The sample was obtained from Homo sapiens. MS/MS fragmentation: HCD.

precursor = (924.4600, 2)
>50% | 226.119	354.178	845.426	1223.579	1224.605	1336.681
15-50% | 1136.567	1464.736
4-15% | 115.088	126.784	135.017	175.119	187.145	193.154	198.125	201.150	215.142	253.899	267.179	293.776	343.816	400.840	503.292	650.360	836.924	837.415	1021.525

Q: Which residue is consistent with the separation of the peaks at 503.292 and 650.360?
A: The spacing of 147.068 matches phenylalanine (F), whose residue mass is 147.068.

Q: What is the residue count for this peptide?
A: 16 residues in total.

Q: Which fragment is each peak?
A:
175.12,y1
503.29,y4
650.36,y5
1021.53,y8
1136.57,y9
1223.58,y10
1336.68,y11
1464.74,y12
845.43,y14 2+
836.92,y14-NH3 2+
198.13,int PQ-CO
226.12,int PQ
354.18,int PQQ

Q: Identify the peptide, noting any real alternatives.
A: SAPQQLSDEELFSQLR (very strong, 99%)

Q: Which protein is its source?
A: Inner nuclear membrane protein Man1 (LEMD3, Q9Y2U8), residues 7 to 22.

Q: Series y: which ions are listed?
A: y1, y4, y5, y8, y9, y10, y11, y12 and y14.

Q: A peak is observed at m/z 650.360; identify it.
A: m/z 650.360 corresponds to y5, i.e. the last 5 residues (FSQLR), charge 1+.